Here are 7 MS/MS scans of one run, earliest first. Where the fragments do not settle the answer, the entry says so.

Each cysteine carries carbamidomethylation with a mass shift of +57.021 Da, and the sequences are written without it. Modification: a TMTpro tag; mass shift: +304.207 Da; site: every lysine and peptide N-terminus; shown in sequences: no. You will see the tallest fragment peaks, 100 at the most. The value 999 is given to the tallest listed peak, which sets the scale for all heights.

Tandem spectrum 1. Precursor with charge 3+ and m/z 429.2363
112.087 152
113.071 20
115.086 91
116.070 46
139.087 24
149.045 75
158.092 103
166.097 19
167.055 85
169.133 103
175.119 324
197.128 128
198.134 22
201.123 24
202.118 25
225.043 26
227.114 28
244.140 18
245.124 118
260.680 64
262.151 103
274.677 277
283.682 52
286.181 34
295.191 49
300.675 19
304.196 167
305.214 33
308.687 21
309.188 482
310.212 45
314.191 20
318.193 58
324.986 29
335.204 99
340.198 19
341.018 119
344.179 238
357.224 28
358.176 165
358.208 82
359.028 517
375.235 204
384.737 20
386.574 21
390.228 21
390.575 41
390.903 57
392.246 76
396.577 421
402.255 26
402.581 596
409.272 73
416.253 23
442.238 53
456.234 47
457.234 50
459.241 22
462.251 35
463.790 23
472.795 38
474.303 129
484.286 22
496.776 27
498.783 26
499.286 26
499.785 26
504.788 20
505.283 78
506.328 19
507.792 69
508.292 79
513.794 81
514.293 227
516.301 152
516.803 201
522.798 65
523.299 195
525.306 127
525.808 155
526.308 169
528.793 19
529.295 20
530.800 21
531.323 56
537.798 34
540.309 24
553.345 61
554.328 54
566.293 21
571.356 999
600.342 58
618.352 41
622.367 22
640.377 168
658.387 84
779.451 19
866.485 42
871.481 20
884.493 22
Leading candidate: SRS[Phospho]PVLSR
Confidence: very strong, 99%
Fragment ions:
- 112.09: R-NH3 immonium
- 158.09: y1-NH3
- 169.13: PV-CO internal
- 175.12: y1
- 197.13: PV internal
- 201.12: LS internal
- 244.14: y2-H2O
- 245.12: y2-NH3
- 262.15: y2
- 274.68: b2++
- 286.18: y5++
- 305.21: intact tag
- 309.19: b3-H3PO4++
- 310.21: PVL internal
- 357.22: y3-H2O
- 358.18: b3++
- 358.21: y3-NH3
- 375.24: y3
- 392.25: b1
- 396.58: prec-H3PO4+++
- 456.23: b5++
- 463.79: b6-H3PO4++
- 474.30: y4
- 531.32: b2-NH3
- 553.35: y5-H2O
- 554.33: y5-NH3
- 571.36: y5
- 640.38: y6-H3PO4

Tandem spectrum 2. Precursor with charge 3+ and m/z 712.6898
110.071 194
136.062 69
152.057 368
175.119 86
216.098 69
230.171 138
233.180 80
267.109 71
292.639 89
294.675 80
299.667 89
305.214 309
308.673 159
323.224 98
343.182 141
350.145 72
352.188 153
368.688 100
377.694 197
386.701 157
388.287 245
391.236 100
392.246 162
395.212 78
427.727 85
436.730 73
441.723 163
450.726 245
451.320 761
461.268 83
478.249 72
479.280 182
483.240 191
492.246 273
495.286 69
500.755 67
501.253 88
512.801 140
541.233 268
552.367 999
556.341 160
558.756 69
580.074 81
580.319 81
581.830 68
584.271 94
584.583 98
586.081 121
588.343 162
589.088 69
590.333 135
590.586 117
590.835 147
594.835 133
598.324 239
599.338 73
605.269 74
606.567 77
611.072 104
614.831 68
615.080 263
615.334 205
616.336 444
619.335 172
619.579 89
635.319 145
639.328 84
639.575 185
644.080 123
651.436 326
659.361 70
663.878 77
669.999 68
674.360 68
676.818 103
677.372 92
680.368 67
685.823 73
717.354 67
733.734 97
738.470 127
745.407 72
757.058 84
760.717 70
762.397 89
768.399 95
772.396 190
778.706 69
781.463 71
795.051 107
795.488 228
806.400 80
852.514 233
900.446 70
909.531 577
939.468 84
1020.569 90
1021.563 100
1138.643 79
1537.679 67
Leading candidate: SSHSS[Phospho]QTQGGGSVTK
Confidence: weak, 60%
Could also be: SSHS[Phospho]SQTQGGGSVTK, weak, 40%
The fragments leave the site open.
Fragment ions (top candidate):
- 110.07: H immonium
- 299.67: b3-H2O++
- 305.21: intact tag
- 308.67: b3++
- 343.18: b4-H2O++
- 352.19: b4++
- 386.70: b5-H3PO4++
- 392.25: b1
- 450.73: b6-H3PO4++
- 451.32: y1
- 461.27: b2-H2O
- 479.28: b2
- 501.25: b7-H3PO4++
- 541.23: b7-H2O++
- 552.37: y2
- 588.34: a3
- 598.32: b3-H2O
- 605.27: b8-H2O++
- 616.34: b3
- 651.44: y3
- 717.35: y11++
- 738.47: y4
- 772.40: b5-H3PO4
- 795.49: y5
- 852.51: y6
- 900.45: b6-H3PO4
- 909.53: y7
- 1020.57: y8-NH3
- 1138.64: y9

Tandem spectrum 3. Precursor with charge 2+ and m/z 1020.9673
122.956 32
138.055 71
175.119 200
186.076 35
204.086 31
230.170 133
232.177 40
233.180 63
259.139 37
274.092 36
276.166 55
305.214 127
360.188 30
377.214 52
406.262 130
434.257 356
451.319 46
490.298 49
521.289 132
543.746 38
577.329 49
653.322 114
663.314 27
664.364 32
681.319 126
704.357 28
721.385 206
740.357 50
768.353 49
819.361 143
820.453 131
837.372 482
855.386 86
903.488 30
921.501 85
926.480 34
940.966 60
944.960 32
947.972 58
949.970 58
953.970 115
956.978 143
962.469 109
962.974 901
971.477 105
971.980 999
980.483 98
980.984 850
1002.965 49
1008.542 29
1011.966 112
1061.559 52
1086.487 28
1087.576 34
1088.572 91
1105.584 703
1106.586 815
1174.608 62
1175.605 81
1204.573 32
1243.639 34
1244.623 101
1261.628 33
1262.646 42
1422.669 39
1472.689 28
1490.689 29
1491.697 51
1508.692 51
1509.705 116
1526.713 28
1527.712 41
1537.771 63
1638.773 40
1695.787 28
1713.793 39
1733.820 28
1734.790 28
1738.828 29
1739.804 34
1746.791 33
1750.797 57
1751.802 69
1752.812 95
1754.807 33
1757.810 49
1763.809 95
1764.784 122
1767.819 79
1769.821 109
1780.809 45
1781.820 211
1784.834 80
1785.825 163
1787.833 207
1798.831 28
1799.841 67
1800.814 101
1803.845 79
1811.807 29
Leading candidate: ESCSS[Phospho]PSTVGSSLTTR isolated at M+1
Confidence: very strong, 98%
Fragment ions:
- 175.12: y1
- 259.14: y2-NH3
- 276.17: y2
- 305.21: intact tag
- 360.19: y3-NH3
- 377.21: y3
- 406.26: a1
- 434.26: b1
- 490.30: y4
- 521.29: b2
- 577.33: y5
- 653.32: a3
- 663.31: b3-H2O
- 664.36: y6
- 681.32: b3
- 704.36: y7-NH3
- 721.39: y7
- 740.36: a4
- 768.35: b4
- 820.45: y8
- 837.37: b5-H3PO4
- 903.49: y9-H2O
- 921.50: y9
- 971.48: prec-H3PO4++
- 971.98: prec-H3PO4++ isotope
- 1087.58: y11-H2O
- 1088.57: y11-H2O isotope
- 1105.58: y11
- 1106.59: y11 isotope
- 1174.61: y12-H3PO4
- 1175.61: y12-H3PO4 isotope
- 1261.63: y13-H3PO4
- 1508.69: y15-H3PO4
- 1509.71: y15-H3PO4 isotope

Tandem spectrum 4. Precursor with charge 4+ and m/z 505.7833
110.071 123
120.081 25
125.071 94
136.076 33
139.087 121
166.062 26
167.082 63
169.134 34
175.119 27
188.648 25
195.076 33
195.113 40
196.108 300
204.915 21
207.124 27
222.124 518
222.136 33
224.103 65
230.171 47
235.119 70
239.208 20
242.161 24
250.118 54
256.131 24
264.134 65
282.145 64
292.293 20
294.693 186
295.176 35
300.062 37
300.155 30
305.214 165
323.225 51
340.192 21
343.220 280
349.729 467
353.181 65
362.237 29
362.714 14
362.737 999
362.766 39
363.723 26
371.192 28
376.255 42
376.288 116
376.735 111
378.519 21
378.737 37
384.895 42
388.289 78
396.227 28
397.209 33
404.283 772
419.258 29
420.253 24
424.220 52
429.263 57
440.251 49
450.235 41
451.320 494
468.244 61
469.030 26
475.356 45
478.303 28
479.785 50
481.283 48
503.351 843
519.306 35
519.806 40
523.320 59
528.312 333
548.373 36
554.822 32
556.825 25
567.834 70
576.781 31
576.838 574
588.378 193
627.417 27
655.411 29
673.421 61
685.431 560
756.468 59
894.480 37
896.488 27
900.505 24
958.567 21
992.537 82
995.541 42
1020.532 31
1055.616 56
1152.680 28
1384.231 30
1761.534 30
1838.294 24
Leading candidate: VVTS[Phospho]PPPTTAPHK
Confidence: strong, 95%
Fragment ions:
- 110.07: H immonium
- 195.11: PP internal
- 207.12: PH-CO internal
- 235.12: PH internal
- 282.15: PTT-H2O internal
- 294.69: y2++
- 300.16: PTT internal
- 305.21: intact tag
- 343.22: y3++
- 371.19: PTTA internal
- 376.29: a1
- 378.74: y4++
- 384.90: y8+++
- 397.21: PPTT internal
- 404.28: b1
- 420.25: y5-H2O++
- 429.26: y5++
- 451.32: y1
- 468.24: PPTTA internal
- 475.36: a2
- 479.79: y6++
- 503.35: b2
- 519.31: y7-H2O++
- 519.81: y7-H2O++ isotope
- 528.31: y7++
- 567.83: y8-H2O++
- 576.84: y8++
- 588.38: y2
- 673.42: b4-H3PO4
- 685.43: y3
- 756.47: y4
- 958.57: y6
- 1055.62: y7

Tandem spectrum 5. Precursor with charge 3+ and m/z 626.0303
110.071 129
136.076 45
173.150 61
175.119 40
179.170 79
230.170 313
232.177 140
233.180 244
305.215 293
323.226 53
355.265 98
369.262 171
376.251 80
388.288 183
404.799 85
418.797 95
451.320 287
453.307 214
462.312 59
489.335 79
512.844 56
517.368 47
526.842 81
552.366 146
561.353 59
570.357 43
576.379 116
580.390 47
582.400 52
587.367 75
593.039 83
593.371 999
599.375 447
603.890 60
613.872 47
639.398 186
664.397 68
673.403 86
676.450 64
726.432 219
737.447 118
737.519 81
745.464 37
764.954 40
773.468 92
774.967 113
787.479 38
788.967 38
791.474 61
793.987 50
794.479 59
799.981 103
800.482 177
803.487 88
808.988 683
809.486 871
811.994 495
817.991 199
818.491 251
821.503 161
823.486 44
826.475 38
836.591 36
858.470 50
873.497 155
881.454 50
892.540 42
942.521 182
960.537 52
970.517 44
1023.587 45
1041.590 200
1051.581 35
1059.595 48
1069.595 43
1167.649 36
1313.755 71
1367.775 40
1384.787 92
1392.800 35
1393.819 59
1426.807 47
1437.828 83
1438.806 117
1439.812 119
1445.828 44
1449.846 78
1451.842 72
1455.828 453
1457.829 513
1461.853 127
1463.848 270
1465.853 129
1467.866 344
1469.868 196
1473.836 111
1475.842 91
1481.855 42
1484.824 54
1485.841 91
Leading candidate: KVS[Phospho]FSSTK
Confidence: very strong, 99%
Fragment ions:
- 305.22: intact tag
- 369.26: b1++
- 418.80: b2++
- 451.32: y1
- 453.31: b3-H3PO4++
- 526.84: b4-H3PO4++
- 552.37: y2
- 570.36: b5-H3PO4++
- 593.37: prec-H3PO4+++
- 613.87: b6-H3PO4++
- 639.40: y3
- 664.40: b7-H3PO4++
- 726.43: y4
- 737.52: b1
- 836.59: b2
- 873.50: y5
- 942.52: y6-H3PO4
- 1041.59: y7-H3PO4

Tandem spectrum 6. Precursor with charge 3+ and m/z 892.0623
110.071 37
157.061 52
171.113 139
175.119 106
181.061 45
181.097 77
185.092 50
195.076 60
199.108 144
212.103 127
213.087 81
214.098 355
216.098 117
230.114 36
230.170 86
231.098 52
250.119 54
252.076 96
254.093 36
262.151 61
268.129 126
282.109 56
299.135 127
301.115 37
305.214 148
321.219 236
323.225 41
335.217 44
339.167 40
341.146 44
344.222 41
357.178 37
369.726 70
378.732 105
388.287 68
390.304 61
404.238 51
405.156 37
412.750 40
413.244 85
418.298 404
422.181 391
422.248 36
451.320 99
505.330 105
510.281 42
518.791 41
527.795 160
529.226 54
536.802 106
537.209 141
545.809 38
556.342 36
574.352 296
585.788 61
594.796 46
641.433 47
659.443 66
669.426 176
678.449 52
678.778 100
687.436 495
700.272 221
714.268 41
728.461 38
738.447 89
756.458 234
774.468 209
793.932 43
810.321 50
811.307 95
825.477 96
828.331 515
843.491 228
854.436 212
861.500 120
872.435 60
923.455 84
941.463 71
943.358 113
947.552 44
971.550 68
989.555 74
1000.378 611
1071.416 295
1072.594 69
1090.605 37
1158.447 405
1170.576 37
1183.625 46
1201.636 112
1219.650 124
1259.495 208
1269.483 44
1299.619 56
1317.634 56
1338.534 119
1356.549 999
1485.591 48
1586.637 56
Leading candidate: LSS[Phospho]LSSQTEPTSAGDQYDCSR isolated at M+1
Confidence: very strong, 98%
Fragment ions:
- 171.11: PT-CO internal
- 175.12: y1
- 181.10: PT-H2O internal
- 199.11: PT internal
- 212.10: QT-H2O internal
- 213.09: TE-H2O internal
- 216.10: SQ internal
- 230.11: QT internal
- 231.10: TE internal
- 262.15: y2
- 301.12: GDQ internal
- 305.21: intact tag
- 357.18: PTSA internal
- 390.30: a1
- 405.16: y3-NH3
- 418.30: b1
- 422.18: y3
- 505.33: b2
- 529.23: PTSAGD internal
- 537.21: y4
- 574.35: b3-H3PO4
- 678.78: y12++
- 687.44: b4-H3PO4
- 700.27: y5
- 774.47: b5-H3PO4
- 810.32: y6-H2O
- 811.31: y6-NH3
- 828.33: y6
- 854.44: b5-H2O
- 861.50: b6-H3PO4
- 941.46: b6-H2O
- 943.36: y7
- 989.56: b7-H3PO4
- 1000.38: y8
- 1071.42: y9
- 1090.61: b8-H3PO4
- 1158.45: y10
- 1170.58: b8-H2O
- 1219.65: b9-H3PO4
- 1259.50: y11
- 1299.62: b9-H2O
- 1317.63: b9
- 1338.53: y12-H2O
- 1356.55: y12
- 1485.59: y13
- 1586.64: y14

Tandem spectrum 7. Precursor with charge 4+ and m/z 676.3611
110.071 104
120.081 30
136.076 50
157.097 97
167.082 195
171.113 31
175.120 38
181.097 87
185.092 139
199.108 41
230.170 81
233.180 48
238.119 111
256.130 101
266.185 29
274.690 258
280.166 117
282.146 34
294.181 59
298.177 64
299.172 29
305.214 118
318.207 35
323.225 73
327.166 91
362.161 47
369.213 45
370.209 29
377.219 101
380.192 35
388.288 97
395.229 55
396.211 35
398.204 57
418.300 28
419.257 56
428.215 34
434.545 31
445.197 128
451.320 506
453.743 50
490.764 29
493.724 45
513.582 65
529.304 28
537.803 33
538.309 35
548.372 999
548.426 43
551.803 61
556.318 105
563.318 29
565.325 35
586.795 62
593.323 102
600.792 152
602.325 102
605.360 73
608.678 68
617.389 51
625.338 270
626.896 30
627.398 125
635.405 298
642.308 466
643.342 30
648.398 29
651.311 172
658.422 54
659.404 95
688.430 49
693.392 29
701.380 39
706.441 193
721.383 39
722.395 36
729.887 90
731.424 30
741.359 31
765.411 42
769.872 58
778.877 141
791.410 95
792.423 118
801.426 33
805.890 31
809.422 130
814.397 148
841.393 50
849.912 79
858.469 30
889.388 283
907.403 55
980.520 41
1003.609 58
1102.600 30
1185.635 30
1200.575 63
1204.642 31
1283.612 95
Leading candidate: NHS[Phospho]PSPPVTPTGAAPSLASPK isolated at M+1
Confidence: strong, 90%
Could also be: NHSPS[Phospho]PPVTPTGAAPSLASPK isolated at M+1, very weak, 5%
The fragments leave the site open.
Fragment ions (top candidate):
- 110.07: H immonium
- 157.10: PS-CO internal
- 167.08: PS-H2O internal
- 171.11: TP-CO internal
- 181.10: TP-H2O internal
- 185.09: PS internal
- 199.11: TP internal
- 238.12: PTG-H2O internal
- 256.13: PTG internal
- 274.69: y2++
- 280.17: PVT-H2O internal
- 282.15: PSP internal
- 294.18: PPV internal
- 298.18: PVT internal
- 305.21: intact tag
- 318.21: y3++
- 327.17: PTGA internal
- 362.16: b3++
- 369.21: APSL internal
- 395.23: PPVT internal
- 398.20: PTGAA internal
- 419.26: b1
- 445.20: b5-H2O++
- 451.32: y1
- 453.74: b6-H3PO4++
- 493.72: b6-H2O++
- 538.31: b2-H2O
- 548.37: y2
- 551.80: b8-H3PO4++
- 556.32: b2
- 600.79: b8++
- 602.33: b9-H3PO4++
- 617.39: y3-H2O
- 625.34: b3-H3PO4
- 635.41: y3
- 642.31: b9-H2O++
- 651.31: b9++
- 688.43: y4-H2O
- 701.38: b11-H3PO4++
- 706.44: y4
- 722.40: b4-H3PO4
- 729.89: b12-H3PO4++
- 741.36: b11-H2O++
- 765.41: b13-H3PO4++
- 769.87: b12-H2O++
- 778.88: b12++
- 809.42: b5-H3PO4
- 814.40: b13++
- 841.39: b14-NH3++
- 849.91: b14++
- 889.39: b5-H2O
- 907.40: b5
- 1003.61: y7
- 1102.60: b8-H3PO4
- 1200.58: b8
- 1283.61: b9-H2O

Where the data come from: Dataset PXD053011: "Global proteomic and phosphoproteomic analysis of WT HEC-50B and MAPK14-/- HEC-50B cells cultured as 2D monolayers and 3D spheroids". In terms of species, the sample is from Homo sapiens. The study asks how 3D spheroid culture, which mimics malignant peritoneal effusion, changes the proteome and phosphoproteome of high grade endometrial carcinoma cells, and whether the kinase MAPK14 (p38a) is needed for these changes. Wild type and MAPK14 knockout HEC-50B cells were grown as 2D monolayers or 3D spheroids for 12 days in biological triplicate, then TMTpro 16plex labelled and pooled. These runs are the phosphopeptide-enriched fractions of the pooled plex. Sample details: strain: HEC-50B; material: cells; time: 12 days culture; extract: phosphopeptides (Fe-NTA enrichment); mixed conditions: wild type and MAPK14 knockout, 2D monolayer and 3D spheroid; fraction: 1. Cleavage enzyme: trypsin. Setup: Orbitrap Exploris 480, HCD.